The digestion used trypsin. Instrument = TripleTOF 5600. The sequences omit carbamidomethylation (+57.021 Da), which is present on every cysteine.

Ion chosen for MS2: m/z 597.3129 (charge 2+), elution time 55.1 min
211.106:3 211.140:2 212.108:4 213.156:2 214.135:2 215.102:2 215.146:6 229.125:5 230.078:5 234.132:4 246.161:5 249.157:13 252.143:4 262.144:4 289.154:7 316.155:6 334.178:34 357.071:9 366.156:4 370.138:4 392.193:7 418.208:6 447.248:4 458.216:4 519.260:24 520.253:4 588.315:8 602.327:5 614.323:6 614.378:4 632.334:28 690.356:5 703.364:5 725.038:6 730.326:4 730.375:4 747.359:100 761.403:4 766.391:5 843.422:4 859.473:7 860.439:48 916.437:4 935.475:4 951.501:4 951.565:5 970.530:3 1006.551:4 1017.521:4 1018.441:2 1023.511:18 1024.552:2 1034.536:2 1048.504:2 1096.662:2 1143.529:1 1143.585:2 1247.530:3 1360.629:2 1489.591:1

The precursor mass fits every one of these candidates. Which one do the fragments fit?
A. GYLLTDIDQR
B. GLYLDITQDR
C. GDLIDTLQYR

Choose B, GLYLDITQDR.

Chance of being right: 0.99
Matched peaks: 334.178 is b3, 418.208 is y3, 519.260 is y4, 588.315 is precursor-H2O(2+), 614.323 is y5-H2O, 632.334 is y5, 730.326 is y6-NH3, 747.359 is y6, 843.422 is y7-NH3, 860.439 is y7, 1023.511 is y8